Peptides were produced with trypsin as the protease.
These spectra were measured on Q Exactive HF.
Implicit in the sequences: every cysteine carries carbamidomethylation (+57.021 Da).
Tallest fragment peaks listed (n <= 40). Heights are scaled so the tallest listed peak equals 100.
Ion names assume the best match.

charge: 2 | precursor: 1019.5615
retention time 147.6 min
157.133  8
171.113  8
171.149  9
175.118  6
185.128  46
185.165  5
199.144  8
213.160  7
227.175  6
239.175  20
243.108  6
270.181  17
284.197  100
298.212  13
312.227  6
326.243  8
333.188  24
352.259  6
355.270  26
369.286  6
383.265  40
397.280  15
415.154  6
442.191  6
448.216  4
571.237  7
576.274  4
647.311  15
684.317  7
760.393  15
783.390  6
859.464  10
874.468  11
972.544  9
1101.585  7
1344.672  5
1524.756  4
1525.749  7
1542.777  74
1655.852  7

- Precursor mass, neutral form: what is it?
  It is 2037.108 Da, since (m/z − 1.00728) × 2 gives that value.

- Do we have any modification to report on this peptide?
  No, none to report.

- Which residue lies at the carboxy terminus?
  Residue: arginine (R).

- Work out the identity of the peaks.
  284.197 (b3), 1542.777 (y14), 185.128 (b2), 383.265 (b4), 355.270 (a4), 333.188 (y3), 270.181 (internal AVV), 397.280 (internal LVIA), 760.393 (y7), 647.311 (y6), 859.464 (y8), 972.544 (y9), 171.149 (internal VV-CO), 157.133 (a2), 326.243 (internal LVI), 199.144 (internal VV), 171.113 (internal AV), 571.237 (internal PTNEE), 213.160 (internal VI), 684.317 (internal PTNEEL), 1525.749 (y14-NH3), 1655.852 (y15), 1101.585 (y10), 175.118 (y1), 442.191 (internal PTNE), 312.227 (internal VVI), 185.165 (internal VI-CO), 1344.672 (y12), 1524.756 (y14-H2O), 448.216 (y4), 576.274 (y5)

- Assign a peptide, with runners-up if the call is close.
  LAVVIPTNEELVIAQDASR
Posterior probability: 99%

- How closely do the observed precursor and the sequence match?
  The deviation from the calculated m/z of 1019.5626 is -1.1 ppm.

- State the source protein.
  Acetate kinase (ackA, B4EZD9, Proteus mirabilis), residues 379 to 397.

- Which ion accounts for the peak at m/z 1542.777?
  At m/z 1542.777 the ion is y14, which denotes the last 14 residues (PTNEELVIAQDASR), charge 1+.